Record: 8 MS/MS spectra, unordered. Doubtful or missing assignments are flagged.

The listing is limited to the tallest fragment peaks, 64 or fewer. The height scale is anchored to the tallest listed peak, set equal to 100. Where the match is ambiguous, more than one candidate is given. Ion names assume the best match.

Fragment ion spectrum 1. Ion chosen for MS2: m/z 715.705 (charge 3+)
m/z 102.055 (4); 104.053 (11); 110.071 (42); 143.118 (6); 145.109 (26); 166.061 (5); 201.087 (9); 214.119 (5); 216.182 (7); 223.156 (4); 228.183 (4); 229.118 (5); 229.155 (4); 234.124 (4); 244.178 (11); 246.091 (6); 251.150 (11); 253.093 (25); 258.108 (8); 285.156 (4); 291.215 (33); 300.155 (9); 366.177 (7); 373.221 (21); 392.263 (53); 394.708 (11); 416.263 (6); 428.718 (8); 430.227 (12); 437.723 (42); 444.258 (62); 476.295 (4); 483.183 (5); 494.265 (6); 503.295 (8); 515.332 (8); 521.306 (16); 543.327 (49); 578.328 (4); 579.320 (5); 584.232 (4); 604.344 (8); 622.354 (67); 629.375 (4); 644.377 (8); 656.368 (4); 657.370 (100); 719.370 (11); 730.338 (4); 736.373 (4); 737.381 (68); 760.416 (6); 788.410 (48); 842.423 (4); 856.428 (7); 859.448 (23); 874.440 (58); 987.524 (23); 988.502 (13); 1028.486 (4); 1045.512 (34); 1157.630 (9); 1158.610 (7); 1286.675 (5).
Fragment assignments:
y(1) 291.215
y(2) 392.263
y(3) 521.306
y(4) 622.354
y(5) 737.381
y(6) 874.440
y(6) 2+ 437.723
y(7) 987.524
y(7) 2+ 494.265
y(9) 1157.630
y(9) 2+ 579.320
y(10) 1286.675
b(1) 244.178
b(2) 373.221
b(3) 444.258
b(4) 543.327
b(5) 657.370
b(6) 788.410
b(7) 859.448
b(9) 1045.512
y(3)-H2O 503.295
y(4)-H2O 604.344
y(5)-H2O 719.370
y(6)-H2O 856.428
y(6)-H2O 2+ 428.718
y(12)-NH3 2+ 736.373
b(7)-NH3 842.423
b(9)-NH3 1028.486
a(1) 216.182
a(3) 416.263
a(4) 515.332
a(5) 629.375
a(6) 760.416
internal EA 201.087
internal VN 214.119
internal IH-CO 223.156
internal NM 246.091
internal IH 251.150
internal HD 253.093
internal AEG 258.108
internal AVN 285.156
internal EAV 300.155
internal IHD 366.177
internal HDTE 483.183
E immonium 102.055
M immonium 104.053
H immonium 110.071
tag ion 145.109
Rank 1: [iTRAQ4plex]-VEAVNMAEGIIHDTETK[iTRAQ4plex]
ID confidence: confident
Share of listed intensity explained: 91% | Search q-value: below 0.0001 | Source protein: Stress-70 protein, mitochondrial (Hspa9, P38647) | Measured neutral mass: 2144.093 Da

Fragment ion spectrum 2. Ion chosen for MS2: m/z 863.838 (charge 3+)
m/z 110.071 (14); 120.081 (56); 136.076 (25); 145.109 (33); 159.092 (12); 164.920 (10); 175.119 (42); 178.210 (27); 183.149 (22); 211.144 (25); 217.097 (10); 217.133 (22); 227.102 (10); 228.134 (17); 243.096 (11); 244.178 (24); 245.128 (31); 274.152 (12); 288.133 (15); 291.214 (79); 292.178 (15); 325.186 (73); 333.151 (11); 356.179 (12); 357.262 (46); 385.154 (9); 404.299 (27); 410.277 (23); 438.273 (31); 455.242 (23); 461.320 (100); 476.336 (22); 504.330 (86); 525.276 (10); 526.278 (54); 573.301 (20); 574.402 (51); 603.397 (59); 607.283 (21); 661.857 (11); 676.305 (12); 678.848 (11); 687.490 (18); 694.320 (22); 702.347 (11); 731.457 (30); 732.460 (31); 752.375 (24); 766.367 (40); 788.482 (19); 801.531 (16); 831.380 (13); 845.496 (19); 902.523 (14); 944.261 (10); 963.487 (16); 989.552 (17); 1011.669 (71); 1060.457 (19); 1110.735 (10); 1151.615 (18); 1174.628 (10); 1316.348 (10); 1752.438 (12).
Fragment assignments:
y(1) 291.214
y(2) 404.299
y(3) 461.320
y(4) 574.402
y(5) 687.490
y(6) 801.531
y(8) 1011.669
y(9) 1110.735
b(1) 244.178
b(2) 357.262
b(3) 504.330
b(4) 603.397
b(5) 731.457
b(6) 788.482
b(7) 845.496
b(8) 902.523
b(9) 989.552
b(11) 1174.628
a(3) 476.336
internal PL-CO 183.149
internal PL 211.144
internal VQ 228.134
internal PLN 325.186
internal PLNL 438.273
F immonium 120.081
tag ion 145.109
Rank 1: [iTRAQ4plex]-VIFVQGGGSGQFSAVPLNLIGLK[iTRAQ4plex]
ID confidence: confident
Share of listed intensity explained: 58% | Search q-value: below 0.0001 | Source protein: Phosphoserine aminotransferase (Psat1, Q99K85) | Measured neutral mass: 2588.492 Da

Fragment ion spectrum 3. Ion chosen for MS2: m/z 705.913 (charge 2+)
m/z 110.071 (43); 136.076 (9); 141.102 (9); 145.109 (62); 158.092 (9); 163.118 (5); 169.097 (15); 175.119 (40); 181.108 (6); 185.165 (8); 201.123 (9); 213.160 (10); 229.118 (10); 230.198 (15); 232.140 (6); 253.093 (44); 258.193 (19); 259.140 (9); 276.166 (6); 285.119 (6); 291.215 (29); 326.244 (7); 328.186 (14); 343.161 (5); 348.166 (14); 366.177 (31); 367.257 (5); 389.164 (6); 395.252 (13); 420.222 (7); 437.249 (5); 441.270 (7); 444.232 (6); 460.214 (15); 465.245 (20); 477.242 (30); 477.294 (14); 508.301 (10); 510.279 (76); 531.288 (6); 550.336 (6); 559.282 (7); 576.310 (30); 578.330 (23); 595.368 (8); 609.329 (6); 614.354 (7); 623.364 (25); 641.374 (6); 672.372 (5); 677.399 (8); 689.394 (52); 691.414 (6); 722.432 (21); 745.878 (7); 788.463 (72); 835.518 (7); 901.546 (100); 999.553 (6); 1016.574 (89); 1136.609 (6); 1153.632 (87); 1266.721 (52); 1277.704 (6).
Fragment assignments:
y(1) 175.119
y(2) 276.166
y(4) 420.222
y(5) 477.242
y(6) 576.310
y(7) 689.394
y(8) 788.463
y(9) 901.546
y(10) 1016.574
y(11) 1153.632
b(1) 258.193
b(2) 395.252
b(3) 510.279
b(4) 623.364
b(5) 722.432
b(6) 835.518
y(1)-NH3 158.092
y(2)-NH3 259.140
y(5)-NH3 460.214
y(6)-NH3 559.282
y(7)-NH3 672.372
y(10)-NH3 999.553
y(11)-NH3 1136.609
a(1) 230.198
a(2) 367.257
a(4) 595.368
internal IV-CO 185.165
internal DI-CO 201.123
internal IV 213.160
internal DI 229.118
internal HD 253.093
internal IVL 326.244
internal DIV 328.186
internal HDI 366.177
internal DIVL 441.270
internal HDIV 465.245
H immonium 110.071
tag ion 145.109
Rank 1: [iTRAQ4plex]-IHDIVLVGGSTR
ID confidence: possible
Also possible: [iTRAQ4plex]-IHDLVLVGGSTR (possible)
Leucine and isoleucine cannot be told apart here.
Measured neutral mass: 1409.811 Da

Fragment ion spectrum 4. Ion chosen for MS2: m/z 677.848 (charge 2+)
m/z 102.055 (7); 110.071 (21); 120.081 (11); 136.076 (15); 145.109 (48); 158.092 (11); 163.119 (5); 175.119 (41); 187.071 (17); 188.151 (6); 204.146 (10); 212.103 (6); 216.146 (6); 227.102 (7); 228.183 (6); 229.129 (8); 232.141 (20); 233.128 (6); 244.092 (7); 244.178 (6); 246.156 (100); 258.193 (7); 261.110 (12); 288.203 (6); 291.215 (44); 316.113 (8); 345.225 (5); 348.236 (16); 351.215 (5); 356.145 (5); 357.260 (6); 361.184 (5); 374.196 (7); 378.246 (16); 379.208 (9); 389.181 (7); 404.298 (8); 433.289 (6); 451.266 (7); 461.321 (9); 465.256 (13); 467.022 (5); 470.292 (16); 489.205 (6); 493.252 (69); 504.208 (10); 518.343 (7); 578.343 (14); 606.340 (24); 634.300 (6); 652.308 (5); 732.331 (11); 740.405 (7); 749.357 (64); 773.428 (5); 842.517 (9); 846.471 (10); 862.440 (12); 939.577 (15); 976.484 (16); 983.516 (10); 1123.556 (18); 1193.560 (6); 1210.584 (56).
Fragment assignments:
y(1) 175.119
y(2) 246.156
y(3) 361.184
y(5) 652.308
y(6) 749.357
y(7) 862.440
y(8) 976.484
y(9) 1123.556
b(1) 232.141
b(2) 379.208
b(3) 493.252
b(4) 606.340
y(1)-NH3 158.092
y(2)-NH3 229.129
y(5)-H2O 634.300
y(6)-NH3 732.331
a(1) 204.146
a(2) 351.215
a(3) 465.256
a(4) 578.343
internal DA 187.071
internal QD 244.092
internal PYQ 389.181
internal PYQD 504.208
F immonium 120.081
Y immonium 136.076
tag ion 145.109
Rank 1: [iTRAQ4plex]-SFNLPYQDAR
ID confidence: confident
Share of listed intensity explained: 60% | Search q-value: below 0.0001 | Source protein: ATP-binding cassette sub-family F member 1 (Abcf1, Q6P542) | Measured neutral mass: 1353.681 Da

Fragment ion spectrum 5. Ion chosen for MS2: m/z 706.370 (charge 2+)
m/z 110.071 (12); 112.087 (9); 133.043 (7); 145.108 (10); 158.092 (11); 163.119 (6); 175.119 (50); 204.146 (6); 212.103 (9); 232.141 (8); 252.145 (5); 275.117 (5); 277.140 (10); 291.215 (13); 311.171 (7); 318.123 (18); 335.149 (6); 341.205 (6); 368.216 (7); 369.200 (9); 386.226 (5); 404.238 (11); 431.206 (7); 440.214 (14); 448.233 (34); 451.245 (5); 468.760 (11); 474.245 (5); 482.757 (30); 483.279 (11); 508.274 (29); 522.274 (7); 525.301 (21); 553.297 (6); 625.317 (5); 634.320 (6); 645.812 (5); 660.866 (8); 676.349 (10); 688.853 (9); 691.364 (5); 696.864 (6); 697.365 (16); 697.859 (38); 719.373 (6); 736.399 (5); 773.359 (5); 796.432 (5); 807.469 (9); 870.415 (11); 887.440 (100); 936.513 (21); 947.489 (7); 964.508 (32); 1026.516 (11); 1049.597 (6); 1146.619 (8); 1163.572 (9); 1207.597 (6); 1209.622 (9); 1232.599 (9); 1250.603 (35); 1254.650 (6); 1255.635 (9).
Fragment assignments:
y(1) 175.119
y(2) 335.149
y(3) 448.233
y(5) 676.349
y(7) 887.440
y(8) 2+ 522.274
b(1) 232.141
b(2) 369.200
b(3) 525.301
b(5) 736.399
b(7) 964.508
b(7) 2+ 482.757
y(1)-NH3 158.092
y(2)-NH3 318.123
y(3)-NH3 431.206
y(6)-NH3 773.359
y(7)-NH3 870.415
y(8)-NH3 1026.516
y(9)-NH3 1163.572
b(3)-NH3 508.274
b(5)-NH3 719.373
b(7)-NH3 947.489
b(7)-NH3 2+ 474.245
a(1) 204.146
a(2) 341.205
a(7) 936.513
prec-H2O 2+ 697.365
prec-NH3 2+ 697.859
internal PN 212.103
internal PNV 311.171
internal PNVE 440.214
internal PNVEL 553.297
H immonium 110.071
R-NH3 immonium 112.087
C(cam) immonium 133.043
tag ion 145.108
Rank 1: [iTRAQ4plex]-SHRPNVELC[Carbamidomethyl]R
ID confidence: confident
Share of listed intensity explained: 72% | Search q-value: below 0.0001 | Source protein: Tektin-4 (Tekt4, Q149S1) | Measured neutral mass: 1410.725 Da

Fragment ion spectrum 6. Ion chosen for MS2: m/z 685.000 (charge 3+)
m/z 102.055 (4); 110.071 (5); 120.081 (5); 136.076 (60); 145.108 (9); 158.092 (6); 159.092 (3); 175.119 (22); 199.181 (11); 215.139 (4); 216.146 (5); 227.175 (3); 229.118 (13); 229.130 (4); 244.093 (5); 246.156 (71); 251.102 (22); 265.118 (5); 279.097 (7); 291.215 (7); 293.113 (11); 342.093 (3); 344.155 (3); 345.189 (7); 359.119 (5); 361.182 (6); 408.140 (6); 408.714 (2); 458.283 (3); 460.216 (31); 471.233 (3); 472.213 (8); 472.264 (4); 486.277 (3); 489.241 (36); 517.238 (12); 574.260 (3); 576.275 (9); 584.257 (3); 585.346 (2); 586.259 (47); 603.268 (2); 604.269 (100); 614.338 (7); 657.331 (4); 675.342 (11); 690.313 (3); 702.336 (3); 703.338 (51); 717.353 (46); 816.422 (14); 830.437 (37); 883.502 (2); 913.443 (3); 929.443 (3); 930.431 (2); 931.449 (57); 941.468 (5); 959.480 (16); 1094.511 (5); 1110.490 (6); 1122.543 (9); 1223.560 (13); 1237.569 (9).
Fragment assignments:
y(1) 175.119
y(2) 246.156
y(3) 361.182
y(4) 489.241
y(6) 717.353
y(7) 830.437
y(8) 959.480
y(9) 1122.543
y(10) 1237.569
b(1) 216.146
b(2) 345.189
b(3) 460.216
b(4) 517.238
b(5) 604.269
b(6) 703.338
b(7) 816.422
b(8) 931.449
b(9) 1094.511
b(10) 1223.560
y(1)-NH3 158.092
y(2)-NH3 229.130
y(3)-NH3 344.155
y(4)-H2O 471.233
y(4)-NH3 472.213
y(8)-H2O 941.468
b(5)-H2O 586.259
b(8)-H2O 913.443
a(5) 576.275
a(6) 675.342
internal LI-CO 199.181
internal LI 227.175
internal ID 229.118
internal DQ 244.093
internal DY-CO 251.102
internal YE-CO 265.118
internal DY 279.097
internal YE 293.113
internal DQD 359.119
internal DYE 408.140
E immonium 102.055
Y immonium 136.076
tag ion 145.108
Rank 1: [iTRAQ4plex]-AEDGSVIDYELIDQDAR
ID confidence: confident
Share of listed intensity explained: 91% | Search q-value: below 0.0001 | Source protein: Annexin A2 (Anxa2, P07356) | Measured neutral mass: 2051.978 Da

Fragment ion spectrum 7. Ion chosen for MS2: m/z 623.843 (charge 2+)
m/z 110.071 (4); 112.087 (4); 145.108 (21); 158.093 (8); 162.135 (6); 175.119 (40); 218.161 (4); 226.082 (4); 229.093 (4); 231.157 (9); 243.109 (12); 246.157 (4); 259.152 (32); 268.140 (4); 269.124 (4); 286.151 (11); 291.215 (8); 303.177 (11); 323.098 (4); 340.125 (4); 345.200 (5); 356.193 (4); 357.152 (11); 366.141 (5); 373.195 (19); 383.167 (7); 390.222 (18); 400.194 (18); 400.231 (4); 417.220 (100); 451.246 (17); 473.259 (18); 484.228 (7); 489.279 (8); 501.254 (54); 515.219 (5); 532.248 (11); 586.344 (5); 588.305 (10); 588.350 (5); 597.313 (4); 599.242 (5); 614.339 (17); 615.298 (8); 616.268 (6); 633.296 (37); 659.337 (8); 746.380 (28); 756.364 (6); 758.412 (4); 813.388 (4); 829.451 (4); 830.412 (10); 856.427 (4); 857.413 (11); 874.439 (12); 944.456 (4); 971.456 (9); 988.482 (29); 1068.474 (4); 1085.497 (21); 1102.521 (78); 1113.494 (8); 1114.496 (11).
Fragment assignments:
y(1) 291.215
y(2) 451.246
y(3) 588.305
y(4) 659.337
y(5) 758.412
y(6) 829.451
b(1) 246.157
b(4) 489.279
b(5) 588.350
b(3)-H2O 400.231
a(1) 218.161
H immonium 110.071
tag ion 145.108
Rank 1: [iTRAQ4plex]-TATAVAHC[Carbamidomethyl]K[iTRAQ4plex]
ID confidence: probable
Share of listed intensity explained: 12% | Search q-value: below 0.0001 | Source protein: Small ribosomal subunit protein uS9 (Rps16, P14131) | Measured neutral mass: 1245.671 Da

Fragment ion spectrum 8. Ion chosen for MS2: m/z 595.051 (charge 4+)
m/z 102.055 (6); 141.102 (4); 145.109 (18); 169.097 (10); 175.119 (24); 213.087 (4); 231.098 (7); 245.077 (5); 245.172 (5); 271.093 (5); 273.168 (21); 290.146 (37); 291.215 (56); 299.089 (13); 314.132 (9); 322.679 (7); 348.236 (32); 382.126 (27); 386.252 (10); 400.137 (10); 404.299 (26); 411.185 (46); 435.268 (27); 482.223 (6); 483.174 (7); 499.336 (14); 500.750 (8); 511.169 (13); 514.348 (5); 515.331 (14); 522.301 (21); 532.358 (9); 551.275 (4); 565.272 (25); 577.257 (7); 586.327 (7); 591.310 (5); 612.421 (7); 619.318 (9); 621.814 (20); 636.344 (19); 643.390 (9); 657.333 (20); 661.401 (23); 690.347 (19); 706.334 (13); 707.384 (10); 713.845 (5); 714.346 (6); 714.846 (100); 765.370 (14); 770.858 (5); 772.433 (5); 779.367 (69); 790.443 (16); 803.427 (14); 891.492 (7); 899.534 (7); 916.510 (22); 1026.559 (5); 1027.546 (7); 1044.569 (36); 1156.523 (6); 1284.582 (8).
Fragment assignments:
y(1) 291.215
y(2) 348.236
y(3) 435.268
y(4) 522.301
y(5) 636.344
y(6) 707.384
b(1) 273.168
b(7) 2+ 500.750
b(8) 2+ 565.272
b(9) 2+ 621.814
b(10) 2+ 657.333
b(11) 2+ 714.846
b(12) 2+ 779.367
y(5)-NH3 619.318
b(11)-NH3 2+ 706.334
b(12)-NH3 2+ 770.858
a(1) 245.172
internal DE 245.077
E immonium 102.055
tag ion 145.109
Rank 1: [iTRAQ4plex]-QAQQERDELADEIANSSGK[iTRAQ4plex]
ID confidence: confident
Share of listed intensity explained: 47% | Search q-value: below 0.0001 | Source protein: Myosin-9 (Myh9, Q8VDD5) | Measured neutral mass: 2376.175 Da

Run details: Sample source (organism): Mus musculus. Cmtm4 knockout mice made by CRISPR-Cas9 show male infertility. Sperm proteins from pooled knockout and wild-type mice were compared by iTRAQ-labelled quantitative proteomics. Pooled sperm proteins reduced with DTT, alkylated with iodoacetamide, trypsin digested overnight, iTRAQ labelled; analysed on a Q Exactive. Recorded for this sample: material: sperm; itraq mix: Cmtm4 knockout and wild type. The proteins underwent trypsin digestion. The spectra were recorded on Q Exactive.